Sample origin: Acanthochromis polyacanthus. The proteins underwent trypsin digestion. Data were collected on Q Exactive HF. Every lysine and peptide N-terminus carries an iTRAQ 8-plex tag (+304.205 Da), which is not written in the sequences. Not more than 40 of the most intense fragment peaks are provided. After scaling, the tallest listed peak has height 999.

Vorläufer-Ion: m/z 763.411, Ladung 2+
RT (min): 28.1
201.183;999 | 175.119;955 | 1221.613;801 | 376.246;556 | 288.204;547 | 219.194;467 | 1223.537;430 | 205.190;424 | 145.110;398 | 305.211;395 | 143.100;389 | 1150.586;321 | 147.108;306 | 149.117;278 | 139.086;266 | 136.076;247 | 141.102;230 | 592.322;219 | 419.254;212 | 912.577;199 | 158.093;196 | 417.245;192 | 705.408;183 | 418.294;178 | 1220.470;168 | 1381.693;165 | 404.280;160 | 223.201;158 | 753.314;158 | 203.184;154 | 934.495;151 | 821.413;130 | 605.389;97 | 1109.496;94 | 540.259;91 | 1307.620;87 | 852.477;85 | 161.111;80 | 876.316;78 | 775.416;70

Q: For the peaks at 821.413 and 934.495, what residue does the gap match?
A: The step is 113.082; leucine or isoleucine (L/I) has residue mass 113.084 and matches it.

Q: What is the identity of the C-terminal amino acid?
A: It is arginine (R).

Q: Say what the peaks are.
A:
* 175.119 = y1 +R
* 288.204 = y2 +L
* 417.245 = y3 +E
* 821.413 = y6 +FQE
* 934.495 = y7 +L
* 376.246 = b1 +A
* 592.322 = b3 +SE
* 705.408 = b4 +L
* 852.477 = b5 +F
* 158.093 = y1-17
* 305.211 = tag ion

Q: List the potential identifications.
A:
1. ASELFQEELR: 99%

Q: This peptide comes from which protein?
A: Peripherin (A0A3Q1EPX6), residues 170 to 179.